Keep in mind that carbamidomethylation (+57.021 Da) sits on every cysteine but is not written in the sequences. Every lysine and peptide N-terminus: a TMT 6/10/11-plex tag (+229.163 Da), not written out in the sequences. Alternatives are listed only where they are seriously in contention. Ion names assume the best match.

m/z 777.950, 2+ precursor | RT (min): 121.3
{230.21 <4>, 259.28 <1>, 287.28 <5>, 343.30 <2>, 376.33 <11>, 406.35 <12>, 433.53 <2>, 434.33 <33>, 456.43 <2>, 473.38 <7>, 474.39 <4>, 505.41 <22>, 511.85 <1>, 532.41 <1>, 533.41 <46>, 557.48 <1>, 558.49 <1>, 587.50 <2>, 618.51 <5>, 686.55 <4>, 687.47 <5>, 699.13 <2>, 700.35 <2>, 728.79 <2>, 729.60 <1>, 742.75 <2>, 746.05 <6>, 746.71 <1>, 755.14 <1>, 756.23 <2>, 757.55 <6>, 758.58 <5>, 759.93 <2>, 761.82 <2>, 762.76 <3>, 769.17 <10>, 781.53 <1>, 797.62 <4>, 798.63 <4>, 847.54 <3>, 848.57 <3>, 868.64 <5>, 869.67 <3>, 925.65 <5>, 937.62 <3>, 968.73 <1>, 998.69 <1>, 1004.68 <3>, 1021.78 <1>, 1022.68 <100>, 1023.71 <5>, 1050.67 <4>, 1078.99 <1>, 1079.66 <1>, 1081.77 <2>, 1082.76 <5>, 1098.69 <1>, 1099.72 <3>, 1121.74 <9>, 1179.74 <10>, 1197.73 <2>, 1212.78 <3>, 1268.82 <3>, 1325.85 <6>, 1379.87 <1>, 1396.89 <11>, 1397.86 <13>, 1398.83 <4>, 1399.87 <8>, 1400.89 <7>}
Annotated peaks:
ion	m/z
y1	376.33
y3	618.51
y4	781.53
y5	868.64
y6	925.65
y7	1022.68
y8	1121.74
y9	1268.82
b1	287.28
b2	434.33
b3	533.41
b5	687.47
b7	937.62
b8	1050.67
b9	1179.74
y7-H2O	1004.68
a2	406.35
y2 or a3	505.41
prec-H2O^2	769.17
y5 13C	869.67
y7 13C	1023.71
ID: GFVPGSYLEK, 99%
PTMs: only the fixed ones | Theoretical neutral mass: 1553.8859 Da | Explained intensity: 66% | Protein's organism: Homo sapiens | Measured neutral mass: 1553.885 Da

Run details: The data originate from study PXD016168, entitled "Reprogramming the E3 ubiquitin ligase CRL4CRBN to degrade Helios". Source species: Homo sapiens. Experimental condition: run type: fraction series; strain: Jurkat; material: cells; health: T-cell acute lymphoblastic leukemia cell line; time: 4 hours; tmt channels: vehicle (DMSO) x3, ALV1 1 µM, ALV2 1 µM; fraction: 16. The peptides result from digestion with trypsin. The fragmentation method was CID, and the measurements were made on Orbitrap Fusion Lumos. Expect fragment mass errors of up to 0.5 m/z.